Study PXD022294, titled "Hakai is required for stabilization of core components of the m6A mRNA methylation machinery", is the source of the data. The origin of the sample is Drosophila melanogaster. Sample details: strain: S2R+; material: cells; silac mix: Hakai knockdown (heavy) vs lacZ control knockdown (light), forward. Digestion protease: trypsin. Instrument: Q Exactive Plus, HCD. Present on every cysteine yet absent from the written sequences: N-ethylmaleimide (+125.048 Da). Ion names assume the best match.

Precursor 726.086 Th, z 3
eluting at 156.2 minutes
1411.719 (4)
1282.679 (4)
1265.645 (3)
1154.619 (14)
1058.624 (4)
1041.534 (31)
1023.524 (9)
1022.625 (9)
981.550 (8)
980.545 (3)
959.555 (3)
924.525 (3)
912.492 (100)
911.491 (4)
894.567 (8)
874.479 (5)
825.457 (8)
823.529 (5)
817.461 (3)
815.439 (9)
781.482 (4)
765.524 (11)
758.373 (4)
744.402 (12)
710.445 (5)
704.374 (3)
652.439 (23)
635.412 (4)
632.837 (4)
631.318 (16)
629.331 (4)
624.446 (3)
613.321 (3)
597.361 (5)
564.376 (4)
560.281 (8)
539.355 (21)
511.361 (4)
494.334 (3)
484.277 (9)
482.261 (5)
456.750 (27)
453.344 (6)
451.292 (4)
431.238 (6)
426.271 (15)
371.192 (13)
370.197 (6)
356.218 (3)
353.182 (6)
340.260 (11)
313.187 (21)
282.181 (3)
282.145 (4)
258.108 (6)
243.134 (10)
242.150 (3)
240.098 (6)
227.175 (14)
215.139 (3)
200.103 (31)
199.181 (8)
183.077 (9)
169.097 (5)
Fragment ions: 431.238 y3 +FEK(+8.01); 560.281 y4 +E; 631.318 y5 +A; 744.402 y6 +L; 815.439 y7 +A; 912.492 y8 +P; 456.750 y8++; 1041.534 y9 +E; 1154.619 y10 +I; 1282.679 y11 +Q; 1411.719 y12 +E; 200.103 b2 +AQ; 313.187 b3 +I; 426.271 b4 +L; 539.355 b5 +L; 652.439 b6 +L; 765.524 b7 +L; 894.567 b8 +E; 1022.625 b9 +Q; 1023.524 y9-H2O; 1265.645 y11-NH3; 632.837 y11-H2O++; 183.077 b2-NH3; 635.412 b6-NH3; 511.361 a5; 624.446 a6; 169.097 int PA; 199.181 int IL-CO; 215.139 int LE-CO; 227.175 int IL; 240.098 int EQ-H2O; 242.150 int QI; 243.134 int LE; 258.108 int EQ; 282.181 int PAL; 340.260 int ILL; 353.182 int LEQ-H2O; 356.218 int LLE; 371.192 int LEQ; 453.344 int ILLL; 482.261 int PALAE; 484.277 int LLEQ; 629.331 int PALAEF
Best match: AQILLLLEQIEPALAEFEK(+8.01) [99%]
Modified residues: a heavy SILAC label on K19 | Formula: C95[13C]6H166N20[15N]2O30 | Theoretical neutral mass: 2175.2282 Da | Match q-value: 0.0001 | Protein match: RE66761p (Tom70, Q8MT29) | Position in protein: 375-393 | Taxon: Drosophila melanogaster | Neutral mass: 2175.236 Da